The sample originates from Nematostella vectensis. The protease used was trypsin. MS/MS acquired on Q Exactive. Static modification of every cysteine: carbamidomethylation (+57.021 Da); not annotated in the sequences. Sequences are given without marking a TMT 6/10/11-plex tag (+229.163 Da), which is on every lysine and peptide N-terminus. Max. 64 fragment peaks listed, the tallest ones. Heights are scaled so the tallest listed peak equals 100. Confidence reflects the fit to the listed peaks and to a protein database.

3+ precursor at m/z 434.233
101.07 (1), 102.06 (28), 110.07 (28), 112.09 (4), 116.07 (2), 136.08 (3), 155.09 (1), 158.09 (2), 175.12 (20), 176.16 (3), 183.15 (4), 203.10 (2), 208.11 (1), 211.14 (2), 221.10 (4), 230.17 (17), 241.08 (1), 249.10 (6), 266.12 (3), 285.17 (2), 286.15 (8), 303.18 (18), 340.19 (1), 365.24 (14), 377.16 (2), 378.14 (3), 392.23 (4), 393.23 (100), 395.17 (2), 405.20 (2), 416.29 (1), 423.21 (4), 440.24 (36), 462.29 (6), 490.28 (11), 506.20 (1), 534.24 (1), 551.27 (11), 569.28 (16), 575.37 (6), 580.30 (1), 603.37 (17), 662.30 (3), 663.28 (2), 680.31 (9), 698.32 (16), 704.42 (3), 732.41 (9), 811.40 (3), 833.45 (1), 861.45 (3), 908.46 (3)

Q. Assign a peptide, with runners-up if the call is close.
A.
#1 YPLEEHQR - 99%

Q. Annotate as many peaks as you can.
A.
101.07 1 immonium Q
102.06 28 immonium E
110.07 28 immonium H
112.09 4 immonium R-NH3
116.07 2 ?
136.08 3 immonium Y
155.09 1 ?
158.09 2 y1-NH3
175.12 20 y1
176.16 3 ?
183.15 4 int PL-CO
203.10 2 ?
208.11 1 ?
211.14 2 int PL
221.10 4 ?
230.17 17 intact tag
241.08 1 ?
249.10 6 ?
266.12 3 int HQ
285.17 2 y2-H2O
286.15 8 y2-NH3
303.18 18 y2
340.19 1 int PLE
365.24 14 a1
377.16 2 int EHQ-H2O
378.14 3 ?
392.23 4 ?
393.23 100 b1
395.17 2 int EHQ
405.20 2 ?
416.29 1 ?
423.21 4 y3-NH3
440.24 36 y3
462.29 6 a2
490.28 11 b2
506.20 1 ?
534.24 1 ?
551.27 11 y4-H2O
569.28 16 y4
575.37 6 a3
580.30 1 ?
603.37 17 b3
662.30 3 ?
663.28 2 ?
680.31 9 y5-H2O
698.32 16 y5
704.42 3 a4
732.41 9 b4
811.40 3 y6
833.45 1 a5
861.45 3 b5
908.46 3 y7

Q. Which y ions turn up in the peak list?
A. y1, y2, y3, y4, y5, y6 and y7.

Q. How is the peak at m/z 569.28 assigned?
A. It is y4 at m/z 569.28: the last 4 residues (EHQR), charge 1+.

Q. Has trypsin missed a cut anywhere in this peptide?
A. None present.